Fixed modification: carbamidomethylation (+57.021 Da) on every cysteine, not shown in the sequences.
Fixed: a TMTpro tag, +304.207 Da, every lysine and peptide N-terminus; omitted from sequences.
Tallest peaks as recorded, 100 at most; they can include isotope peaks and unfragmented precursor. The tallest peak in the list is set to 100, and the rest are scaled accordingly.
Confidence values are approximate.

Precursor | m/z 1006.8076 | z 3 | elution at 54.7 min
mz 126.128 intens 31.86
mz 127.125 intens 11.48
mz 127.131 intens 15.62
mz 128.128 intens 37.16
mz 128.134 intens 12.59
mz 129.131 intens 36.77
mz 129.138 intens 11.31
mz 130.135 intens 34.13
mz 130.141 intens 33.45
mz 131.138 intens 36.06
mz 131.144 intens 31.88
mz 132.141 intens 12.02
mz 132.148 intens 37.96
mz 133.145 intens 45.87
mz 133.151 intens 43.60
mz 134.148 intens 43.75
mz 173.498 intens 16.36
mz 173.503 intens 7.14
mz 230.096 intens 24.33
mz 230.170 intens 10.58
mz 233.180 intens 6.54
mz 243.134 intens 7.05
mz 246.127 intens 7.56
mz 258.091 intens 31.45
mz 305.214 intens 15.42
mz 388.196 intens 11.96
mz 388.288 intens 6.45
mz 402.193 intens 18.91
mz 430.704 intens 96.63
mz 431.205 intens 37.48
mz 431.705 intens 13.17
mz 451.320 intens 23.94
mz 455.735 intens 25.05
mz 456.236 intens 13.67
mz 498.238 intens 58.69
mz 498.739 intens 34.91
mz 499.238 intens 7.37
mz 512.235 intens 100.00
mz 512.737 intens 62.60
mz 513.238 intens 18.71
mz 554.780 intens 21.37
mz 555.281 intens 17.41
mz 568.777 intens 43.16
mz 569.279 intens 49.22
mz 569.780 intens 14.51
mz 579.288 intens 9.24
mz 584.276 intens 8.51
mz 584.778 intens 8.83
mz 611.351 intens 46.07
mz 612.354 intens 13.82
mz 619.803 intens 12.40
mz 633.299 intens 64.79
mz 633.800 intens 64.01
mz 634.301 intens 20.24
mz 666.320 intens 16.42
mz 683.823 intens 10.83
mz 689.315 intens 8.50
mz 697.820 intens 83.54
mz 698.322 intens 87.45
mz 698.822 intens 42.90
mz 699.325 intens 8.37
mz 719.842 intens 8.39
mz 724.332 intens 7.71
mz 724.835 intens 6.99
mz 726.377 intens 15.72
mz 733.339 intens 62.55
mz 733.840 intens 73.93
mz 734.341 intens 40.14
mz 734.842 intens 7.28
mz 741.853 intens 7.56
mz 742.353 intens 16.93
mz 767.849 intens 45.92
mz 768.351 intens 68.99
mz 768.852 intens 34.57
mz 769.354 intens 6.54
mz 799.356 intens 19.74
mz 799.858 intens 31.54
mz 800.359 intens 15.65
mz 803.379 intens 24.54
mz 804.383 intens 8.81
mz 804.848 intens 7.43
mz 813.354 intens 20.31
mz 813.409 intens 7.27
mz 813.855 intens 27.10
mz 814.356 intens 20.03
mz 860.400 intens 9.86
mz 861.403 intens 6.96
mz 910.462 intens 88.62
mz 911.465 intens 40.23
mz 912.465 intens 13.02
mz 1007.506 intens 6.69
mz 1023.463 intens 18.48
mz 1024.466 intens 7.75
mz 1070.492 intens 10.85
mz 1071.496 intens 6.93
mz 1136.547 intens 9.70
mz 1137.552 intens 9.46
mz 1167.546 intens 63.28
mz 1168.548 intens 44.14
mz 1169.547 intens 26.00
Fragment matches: reporter ion at 126.128; reporter ion at 127.125; reporter ion at 127.131; reporter ion at 128.128; reporter ion at 128.134; reporter ion at 129.131; reporter ion at 129.138; reporter ion at 130.135; reporter ion at 130.141; reporter ion at 131.138; reporter ion at 131.144; reporter ion at 132.141; reporter ion at 132.148; reporter ion at 133.145; reporter ion at 133.151; reporter ion at 134.148; internal PC-CO at 230.096; internal IE at 243.134; internal PC at 258.091; tag ion at 305.214; b4++ at 402.193; b5++ at 430.704; b5++ iso1 at 431.205; b5++ iso2 at 431.705; y1 at 451.320; y5++ at 455.735; y5++ iso1 at 456.236; b6++ at 512.235; b6++ iso1 at 512.737; b6++ iso2 at 513.238; b7++ at 568.777; b7++ iso1 at 569.279; b7++ iso2 at 569.780; b2 at 579.288; y7++ at 584.276; y7++ iso1 at 584.778; y2 at 611.351; y2 iso1 at 612.354; b8++ at 633.299; b8++ iso1 at 633.800; b8++ iso2 at 634.301; b3 at 666.320; b9++ at 697.820; b9++ iso1 at 698.322; b9++ iso2 at 698.822; b9++ iso3 at 699.325; b10-H2O++ at 724.332; b10-H2O++ iso1 at 724.835; y3 at 726.377; b10++ at 733.339; b10++ iso1 at 733.840; b10++ iso2 at 734.341; b10++ iso3 at 734.842; b4 at 803.379; b4 iso1 at 804.383; b11-NH3++ at 804.848; b11++ at 813.354; y4 at 813.409; b11++ iso1 at 813.855; b11++ iso2 at 814.356; b5 at 860.400; b5 iso1 at 861.403; y5 at 910.462; y5 iso1 at 911.465; y5 iso2 at 912.465; b6 at 1023.463; b6 iso1 at 1024.466; y6 at 1070.492; y6 iso1 at 1071.496; b7 at 1136.547; b7 iso1 at 1137.552; y7 at 1167.546; y7 iso1 at 1168.548; y7 iso2 at 1169.547
First choice: CNSHGYIEEACIIPCPSDCK
Match probability: 99%
PTMs: only the fixed ones; Theoretical neutral mass: 3017.4001 Da; Precursor error: +0.3 ppm; Intensity explained: 82%; Bonds covered: 17 of 19; Precursor neutral mass: 3017.401 Da; Stretches of unproven order: C1-N2

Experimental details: The sample originates from Rattus norvegicus. Digestion protease: trypsin. Acquisition details: instrument Orbitrap Fusion, fragmentation HCD.